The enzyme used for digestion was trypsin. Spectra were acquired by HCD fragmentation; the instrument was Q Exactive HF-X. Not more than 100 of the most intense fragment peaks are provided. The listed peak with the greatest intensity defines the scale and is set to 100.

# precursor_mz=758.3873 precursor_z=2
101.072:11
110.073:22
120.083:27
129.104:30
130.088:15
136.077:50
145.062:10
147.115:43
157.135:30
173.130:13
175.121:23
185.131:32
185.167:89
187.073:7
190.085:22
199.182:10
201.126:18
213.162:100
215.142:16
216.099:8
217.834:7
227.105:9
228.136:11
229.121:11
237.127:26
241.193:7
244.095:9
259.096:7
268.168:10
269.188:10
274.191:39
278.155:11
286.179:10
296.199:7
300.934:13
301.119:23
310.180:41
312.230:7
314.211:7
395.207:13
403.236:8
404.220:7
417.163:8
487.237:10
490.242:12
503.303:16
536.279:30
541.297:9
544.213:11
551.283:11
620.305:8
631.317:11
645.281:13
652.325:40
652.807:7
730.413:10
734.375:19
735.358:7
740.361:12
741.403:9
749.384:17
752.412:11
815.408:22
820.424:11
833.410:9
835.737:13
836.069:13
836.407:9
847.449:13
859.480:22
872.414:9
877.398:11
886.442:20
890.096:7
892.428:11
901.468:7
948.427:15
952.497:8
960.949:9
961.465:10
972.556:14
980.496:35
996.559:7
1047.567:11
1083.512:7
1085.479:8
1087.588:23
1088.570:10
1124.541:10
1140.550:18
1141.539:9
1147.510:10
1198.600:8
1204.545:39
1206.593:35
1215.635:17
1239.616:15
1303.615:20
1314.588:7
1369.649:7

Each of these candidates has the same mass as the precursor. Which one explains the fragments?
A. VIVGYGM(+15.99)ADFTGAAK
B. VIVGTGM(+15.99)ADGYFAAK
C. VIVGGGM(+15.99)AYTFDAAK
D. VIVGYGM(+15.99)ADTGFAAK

Best fit: C
How many b and y ions match? 7 for A, 7 for B, 12 for C and 7 for D.

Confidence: near certain
Fragment matches: 213.162 [b2], 185.167 [a2], 136.077 [immonium Y], 147.115 [y1], 652.325 [y6], 1204.545 [y12], 129.104 [y1-H2O], 120.083 [immonium F], 815.408 [y7], 886.442 [y8], 1303.615 [y13], 201.126 [y2-NH3], 1140.550 [y12-CH4SO], 749.384 [parent-H2O^2], 1239.616 [y13-CH4SO], 130.088 [y1-NH3], 551.283 [y5], 1147.510 [y11], 1369.649 [b14], 312.230 [b3], 404.220 [y4]